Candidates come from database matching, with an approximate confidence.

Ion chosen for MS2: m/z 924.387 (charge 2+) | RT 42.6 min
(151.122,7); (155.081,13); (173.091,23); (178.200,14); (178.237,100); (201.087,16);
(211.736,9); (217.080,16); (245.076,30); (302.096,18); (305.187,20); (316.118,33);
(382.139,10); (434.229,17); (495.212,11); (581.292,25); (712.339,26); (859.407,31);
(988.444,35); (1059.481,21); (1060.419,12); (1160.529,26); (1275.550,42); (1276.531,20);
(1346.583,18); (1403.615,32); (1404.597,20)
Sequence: AEDEGADTAEFMFESAK
Confidence: near certain
Modified residues: none
Share of listed intensity explained: 66%
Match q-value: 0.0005
Source protein: Uncharacterized protein (I4F81_008654, A0ACC3C746)
Neutral mass: 1846.759 Da
Order taken from the database: A1-E2, S15-K17
Fragment ions:
(151.122,7) [unknown]; (155.081,13) [unknown]; (173.091,23) [a2]; (178.200,14) [unknown]; (178.237,100) [unknown]; (201.087,16) [b2];
(211.736,9) [unknown]; (217.080,16) [int(DT)]; (245.076,30) [int(ED)]; (302.096,18) [int(DEG)]; (305.187,20) [y3]; (316.118,33) [b3];
(382.139,10) [unknown]; (434.229,17) [y4]; (495.212,11) [unknown]; (581.292,25) [y5]; (712.339,26) [y6]; (859.407,31) [y7];
(988.444,35) [y8]; (1059.481,21) [y9]; (1060.419,12) [unknown]; (1160.529,26) [y10]; (1275.550,42) [y11]; (1276.531,20) [unknown];
(1346.583,18) [y12]; (1403.615,32) [y13]; (1404.597,20) [unknown]

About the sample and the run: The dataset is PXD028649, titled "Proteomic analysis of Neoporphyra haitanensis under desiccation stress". Sample: Pyropia haitanensis. Proteins were proteolysed with trypsin. Data were collected with HCD fragmentation on Orbitrap Fusion Lumos.